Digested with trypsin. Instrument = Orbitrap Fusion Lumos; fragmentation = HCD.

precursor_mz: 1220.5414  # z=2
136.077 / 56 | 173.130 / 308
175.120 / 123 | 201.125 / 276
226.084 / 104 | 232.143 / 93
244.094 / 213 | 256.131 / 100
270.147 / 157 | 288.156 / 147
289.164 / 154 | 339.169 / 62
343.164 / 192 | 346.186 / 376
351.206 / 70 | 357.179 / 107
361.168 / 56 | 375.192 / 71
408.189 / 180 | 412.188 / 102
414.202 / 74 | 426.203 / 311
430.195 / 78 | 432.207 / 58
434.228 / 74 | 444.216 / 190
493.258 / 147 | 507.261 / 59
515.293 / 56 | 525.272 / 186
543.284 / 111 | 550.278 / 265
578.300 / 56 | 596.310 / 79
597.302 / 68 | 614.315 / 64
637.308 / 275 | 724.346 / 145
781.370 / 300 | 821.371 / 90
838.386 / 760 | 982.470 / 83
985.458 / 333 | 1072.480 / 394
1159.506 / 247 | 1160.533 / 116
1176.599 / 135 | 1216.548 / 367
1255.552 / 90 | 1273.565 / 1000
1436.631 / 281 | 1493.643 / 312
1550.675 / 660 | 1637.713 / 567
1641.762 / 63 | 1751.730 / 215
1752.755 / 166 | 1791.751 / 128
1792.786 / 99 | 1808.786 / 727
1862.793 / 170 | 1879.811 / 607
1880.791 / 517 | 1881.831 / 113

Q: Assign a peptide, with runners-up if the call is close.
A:
#1 SISSSVAGNSGGYGGSSFGGSSGFGGGR | 99%

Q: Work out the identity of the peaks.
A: 136.077: imm. Y | 173.130: a_2 | 175.120: y_1 | 201.125: b_2 | 232.143: y_2 | 270.147: b_3-18 | 288.156: b_3 | 289.164: y_3 | 346.186: y_4 | 357.179: b_4-18 | 375.192: b_4 | 444.216: b_5-18 | 493.258: y_5 | 543.284: b_6-18 | 550.278: y_6 | 614.315: b_7-18 | 637.308: y_7 | 724.346: y_8 | 781.370: y_9 | 821.371: y_10-17 | 838.386: y_10 | 985.458: y_11 | 1072.480: y_12 | 1159.506: y_13 | 1216.548: y_14 | 1255.552: y_15-18 | 1273.565: y_15 | 1436.631: y_16 | 1493.643: y_17 | 1550.675: y_18 | 1637.713: y_19 | 1751.730: y_20 | 1791.751: y_21-17 | 1808.786: y_21 | 1862.793: y_22-17 | 1879.811: y_22

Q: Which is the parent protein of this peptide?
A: Keratin, type II cytoskeletal 2 epidermal (Krt2, Q3TTY5), residues 73 to 100.

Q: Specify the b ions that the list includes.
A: b2, b3 and b4.

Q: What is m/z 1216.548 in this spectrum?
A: That peak, m/z 1216.548, is y_14: the last 14 residues (GSSFGGSSGFGGGR), charge 1+.